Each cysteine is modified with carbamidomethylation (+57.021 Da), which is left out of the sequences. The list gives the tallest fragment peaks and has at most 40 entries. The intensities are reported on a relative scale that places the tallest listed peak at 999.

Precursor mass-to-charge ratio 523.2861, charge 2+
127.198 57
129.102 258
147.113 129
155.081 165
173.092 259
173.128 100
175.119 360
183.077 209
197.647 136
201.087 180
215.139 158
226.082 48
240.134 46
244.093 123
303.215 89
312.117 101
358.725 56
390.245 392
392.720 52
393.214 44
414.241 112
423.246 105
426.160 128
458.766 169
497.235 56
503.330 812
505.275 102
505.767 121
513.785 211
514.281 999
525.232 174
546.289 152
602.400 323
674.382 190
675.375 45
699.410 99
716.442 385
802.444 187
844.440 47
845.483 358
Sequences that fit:
  EAENVLSKR (99%)
Modified residues: none; Calculated mass: 1044.5564 Da; Mass error: +1.2 ppm; Share of listed intensity explained: 71%; Organism: Stylophora pistillata; Measured neutral mass: 1044.558 Da; Order not fixed by the main ion series: none
Ions assigned:
parent-H2O++	514.281
y4	503.330
y3	390.245
y6	716.442
y1	175.119
y7	845.483
y5	602.400
a2	173.092
b2-H2O	183.077
b2	201.087
b5-H2O	525.232
y8++	458.766
b4-H2O	426.160
internal EN	244.093
y7-H2O++	414.241
y7++	423.246
b3-H2O	312.117
y6-NH3	699.410
y2	303.215
y6++	358.725
internal EN-H2O	226.082

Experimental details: The biological source of the sample is Stylophora pistillata. The sample: material: whole body tissue; treatment: seawater pCO2 ~480 ppm (control); time: 62 days; medium: seawater at 28 C; method: Q Exactive HF, label-free. The digest was prepared with trypsin. Tandem mass spectra were obtained by HCD.